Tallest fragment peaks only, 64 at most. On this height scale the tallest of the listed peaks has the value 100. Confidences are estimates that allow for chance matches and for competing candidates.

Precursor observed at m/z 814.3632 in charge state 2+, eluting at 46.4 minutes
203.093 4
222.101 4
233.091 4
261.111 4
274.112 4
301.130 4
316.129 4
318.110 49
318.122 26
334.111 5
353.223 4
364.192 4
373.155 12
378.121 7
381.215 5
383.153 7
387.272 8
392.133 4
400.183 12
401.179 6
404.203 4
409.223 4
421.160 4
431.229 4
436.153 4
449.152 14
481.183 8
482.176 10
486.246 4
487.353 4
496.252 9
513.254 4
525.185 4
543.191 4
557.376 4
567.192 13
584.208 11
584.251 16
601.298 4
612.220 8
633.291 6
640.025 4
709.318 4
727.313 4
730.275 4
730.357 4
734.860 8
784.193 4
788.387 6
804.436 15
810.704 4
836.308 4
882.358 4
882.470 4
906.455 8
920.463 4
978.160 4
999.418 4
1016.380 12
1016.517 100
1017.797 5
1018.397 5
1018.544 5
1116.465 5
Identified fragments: y9 at 1016.517, b3 at 318.110, y7 at 804.436, b4 at 449.152, y3 at 387.272, b5 at 612.220, y5 at 557.376
Possible identities:
  AMDMYPDSC[Carbamidomethyl]AVLVR: probable, 90%
Mods: carbamidomethylation on C9
Monoisotopic mass: 1626.7204 Da
Mass error: -5.3 ppm
Explained intensity: 37%
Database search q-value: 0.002
Observed mass: 1626.712 Da
Stretches of unproven order: A1-D3, P6-D7, S8-C9, A10-V11, L12-R14

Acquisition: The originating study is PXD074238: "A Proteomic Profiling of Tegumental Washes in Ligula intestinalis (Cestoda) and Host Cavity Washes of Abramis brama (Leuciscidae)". Conditions of this sample: extract: PBS wash with protease inhibitors. Proteolytic enzyme: trypsin. Mass spectrometer: timsTOF Pro.